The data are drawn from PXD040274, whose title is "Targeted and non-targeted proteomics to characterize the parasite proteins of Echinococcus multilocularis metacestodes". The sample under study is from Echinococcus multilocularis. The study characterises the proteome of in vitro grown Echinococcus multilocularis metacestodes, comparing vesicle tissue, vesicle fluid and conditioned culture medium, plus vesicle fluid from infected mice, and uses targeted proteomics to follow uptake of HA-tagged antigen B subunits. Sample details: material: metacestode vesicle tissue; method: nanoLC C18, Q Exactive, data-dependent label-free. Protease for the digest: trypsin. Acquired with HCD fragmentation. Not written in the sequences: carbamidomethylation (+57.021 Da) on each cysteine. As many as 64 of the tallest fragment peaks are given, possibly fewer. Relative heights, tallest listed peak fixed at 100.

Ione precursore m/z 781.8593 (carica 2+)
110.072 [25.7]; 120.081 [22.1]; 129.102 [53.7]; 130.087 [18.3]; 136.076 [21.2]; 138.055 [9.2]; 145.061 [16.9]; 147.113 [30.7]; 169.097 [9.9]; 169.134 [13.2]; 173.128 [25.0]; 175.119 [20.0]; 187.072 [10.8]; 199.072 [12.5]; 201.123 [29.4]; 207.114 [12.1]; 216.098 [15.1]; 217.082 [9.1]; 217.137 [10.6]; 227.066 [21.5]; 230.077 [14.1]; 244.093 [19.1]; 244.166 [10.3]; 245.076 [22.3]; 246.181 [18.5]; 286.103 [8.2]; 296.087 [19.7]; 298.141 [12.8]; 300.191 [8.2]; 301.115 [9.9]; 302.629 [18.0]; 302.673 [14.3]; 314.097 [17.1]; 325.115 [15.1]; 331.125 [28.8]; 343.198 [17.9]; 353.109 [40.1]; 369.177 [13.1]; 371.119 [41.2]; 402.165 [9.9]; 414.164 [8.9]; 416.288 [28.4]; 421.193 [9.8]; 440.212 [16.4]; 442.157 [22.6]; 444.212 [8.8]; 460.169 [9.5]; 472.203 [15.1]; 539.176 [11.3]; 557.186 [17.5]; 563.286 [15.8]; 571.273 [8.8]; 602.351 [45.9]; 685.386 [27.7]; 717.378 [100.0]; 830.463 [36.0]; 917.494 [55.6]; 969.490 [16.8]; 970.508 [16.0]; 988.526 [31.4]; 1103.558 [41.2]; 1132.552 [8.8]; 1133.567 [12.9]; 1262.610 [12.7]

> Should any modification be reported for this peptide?
No modification to report.

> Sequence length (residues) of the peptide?
The peptide is 16 residues long.

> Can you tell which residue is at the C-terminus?
Lysine (K)

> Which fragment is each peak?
{"y_1": 147.113, "y_2": 246.181, "y_4": 416.288, "y_6": 602.351, "y_7": 717.378, "y_8": 830.463, "y_9": 917.494, "y_10": 988.526, "y_11": 1103.558, "b_2": 245.076, "b_5": 460.169, "y_1-H2O": 129.102, "y_1-NH3": 130.087, "b_2-H2O": 227.066, "b_3-H2O": 314.097, "b_4-H2O": 371.119, "b_5-H2O": 442.157, "b_6-H2O": 557.186, "a_2": 217.082, "int SG": 145.061, "int SI-CO": 173.128, "int AD": 187.072, "int SI": 201.123, "int SGA": 216.098, "int GAD": 244.093, "int DSGA": 331.125}

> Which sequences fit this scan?
EDSGADASIDGEGLVK (0.99)

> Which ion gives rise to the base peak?
The ion y_7 accounts for m/z 717.378: the last 7 residues (DGEGLVK), charge 1+.

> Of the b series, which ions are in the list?
b2 and b5.

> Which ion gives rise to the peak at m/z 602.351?
m/z 602.351 is identified as y_6, representing the last 6 residues (GEGLVK), charge 1+.